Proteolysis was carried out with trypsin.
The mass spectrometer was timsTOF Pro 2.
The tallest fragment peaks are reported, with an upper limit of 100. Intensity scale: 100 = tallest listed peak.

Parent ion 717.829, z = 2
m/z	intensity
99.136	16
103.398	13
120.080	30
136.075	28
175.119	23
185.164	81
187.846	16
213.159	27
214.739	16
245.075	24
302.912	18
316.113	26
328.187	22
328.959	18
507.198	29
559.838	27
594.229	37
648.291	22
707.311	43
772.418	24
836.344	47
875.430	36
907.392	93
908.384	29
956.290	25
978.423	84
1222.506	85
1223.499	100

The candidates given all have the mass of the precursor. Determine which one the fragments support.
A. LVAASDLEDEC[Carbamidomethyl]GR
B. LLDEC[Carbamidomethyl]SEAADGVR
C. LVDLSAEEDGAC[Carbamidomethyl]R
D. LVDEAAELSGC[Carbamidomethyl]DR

Final answer: D, LVDEAAELSGC[Carbamidomethyl]DR. Series b and y, matched ions: 3 for A, 1 for B, 4 for C and 10 for D.

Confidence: 99%
Matched peaks: y1 = 175.119; a2 = 185.164; b2 = 213.159; DE internal = 245.075; DEA internal = 316.113; b3 = 328.187; y4 = 507.198; y5 = 594.229; y6 = 707.311; y7 = 836.344; y8 = 907.392; y9 = 978.423; y11 = 1222.506; y11 isotope = 1223.499